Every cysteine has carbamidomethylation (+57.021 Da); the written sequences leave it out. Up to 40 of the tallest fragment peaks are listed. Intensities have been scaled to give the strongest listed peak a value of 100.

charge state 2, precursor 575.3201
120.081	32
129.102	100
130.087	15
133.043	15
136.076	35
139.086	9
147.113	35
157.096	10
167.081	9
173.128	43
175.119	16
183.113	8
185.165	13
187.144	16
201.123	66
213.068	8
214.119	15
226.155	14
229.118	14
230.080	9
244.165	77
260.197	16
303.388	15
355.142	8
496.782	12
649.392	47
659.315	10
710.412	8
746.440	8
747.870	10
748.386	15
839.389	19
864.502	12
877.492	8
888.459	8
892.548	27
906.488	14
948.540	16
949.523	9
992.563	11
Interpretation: CPPPLILDPK
Reliability: probable, 90%
Chemical formula: C53H88N12O14S
Share of listed intensity explained: 41%
Bond coverage: 4 of 9
Fragment ions: {"y1": 147.11, "y2": 244.17, "y8": 892.55, "b3": 355.14, "y1-H2O": 129.10, "y1-NH3": 130.09, "y2-H2O": 226.16, "b8-H2O": 888.46, "a1": 133.04, "int(PPLILD)": 649.39}

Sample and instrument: Protein cleavage by trypsin. Fragmented using HCD.